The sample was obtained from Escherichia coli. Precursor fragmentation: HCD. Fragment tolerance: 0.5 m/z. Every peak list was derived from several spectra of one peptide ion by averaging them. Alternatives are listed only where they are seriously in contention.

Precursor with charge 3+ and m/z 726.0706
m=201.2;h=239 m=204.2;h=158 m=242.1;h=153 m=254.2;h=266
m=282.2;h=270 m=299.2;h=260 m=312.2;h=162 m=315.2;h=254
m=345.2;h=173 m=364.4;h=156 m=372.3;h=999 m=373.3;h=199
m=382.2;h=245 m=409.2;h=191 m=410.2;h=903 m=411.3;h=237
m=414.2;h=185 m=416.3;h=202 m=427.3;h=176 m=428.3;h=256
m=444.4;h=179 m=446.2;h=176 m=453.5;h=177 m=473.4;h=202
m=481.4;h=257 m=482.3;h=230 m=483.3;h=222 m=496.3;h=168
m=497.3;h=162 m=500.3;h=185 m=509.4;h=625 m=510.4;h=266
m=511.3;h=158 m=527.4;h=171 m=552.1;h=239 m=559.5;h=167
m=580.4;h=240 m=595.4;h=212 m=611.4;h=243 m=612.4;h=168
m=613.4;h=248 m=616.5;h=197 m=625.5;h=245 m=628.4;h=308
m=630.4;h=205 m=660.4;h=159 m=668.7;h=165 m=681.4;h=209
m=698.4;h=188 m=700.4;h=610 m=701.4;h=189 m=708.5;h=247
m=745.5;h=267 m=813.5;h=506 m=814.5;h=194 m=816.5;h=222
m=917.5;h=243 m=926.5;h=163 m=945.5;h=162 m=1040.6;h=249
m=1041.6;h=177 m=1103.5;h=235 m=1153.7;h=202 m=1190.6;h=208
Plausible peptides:
  Q(pyro)GIQVATGDGILNLLSLQPAGK, 99%
Matched intensity: 49%
Organism: Escherichia coli
Peaks accounted for: 204.2: y2; 254.2: a3; 282.2: b3; 372.3: y4; 373.3: y4 isotope; 382.2: a4; 410.2: b4; 411.3: b4 isotope; 481.4: a5; 500.3: y5; 509.4: b5; 510.4: b5 isotope; 580.4: b6; 595.4: y6-H2O; 613.4: y6; 681.4: b7; 700.4: y7; 701.4: y7 isotope; 813.5: y8; 814.5: y8 isotope; 926.5: y9; 1040.6: y10; 1041.6: y10 isotope; 1153.7: y11